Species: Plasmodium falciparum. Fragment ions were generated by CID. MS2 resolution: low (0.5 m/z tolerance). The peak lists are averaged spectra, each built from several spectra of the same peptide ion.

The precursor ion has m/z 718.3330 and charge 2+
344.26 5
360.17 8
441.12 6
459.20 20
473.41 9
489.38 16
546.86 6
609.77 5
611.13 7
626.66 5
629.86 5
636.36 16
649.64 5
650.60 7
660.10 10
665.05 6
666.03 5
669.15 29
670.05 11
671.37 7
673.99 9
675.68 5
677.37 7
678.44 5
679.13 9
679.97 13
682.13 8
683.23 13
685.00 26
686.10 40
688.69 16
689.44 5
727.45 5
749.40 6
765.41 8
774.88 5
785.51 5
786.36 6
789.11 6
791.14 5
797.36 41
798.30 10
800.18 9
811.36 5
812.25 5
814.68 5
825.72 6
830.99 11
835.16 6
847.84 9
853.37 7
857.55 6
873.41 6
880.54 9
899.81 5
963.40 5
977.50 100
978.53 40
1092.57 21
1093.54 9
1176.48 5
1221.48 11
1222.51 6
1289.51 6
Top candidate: VDEDPDEYNVLK
P(correct): 99%
Share of listed intensity explained: 48% | Backbone bonds with an ion: 10 of 11 | Residues the ladder does not order: N9-V10
Fragment assignments: 977.50 [y8], 978.53 [y8 isotope], 669.15 [y11(2+)], 1092.57 [y9], 459.20 [b4], 489.38 [y8(2+)], 636.36 [y5], 1221.48 [y10], 660.10 [y11-H2O(2+)], 1093.54 [y9 isotope], 880.54 [y7], 800.18 [b7], 473.41 [y4], 765.41 [y6], 671.37 [b6], 1222.51 [y10 isotope], 546.86 [y9(2+)], 441.12 [b4-H2O], 1289.51 [b11], 1176.48 [b10], 963.40 [b8], 344.26 [b3]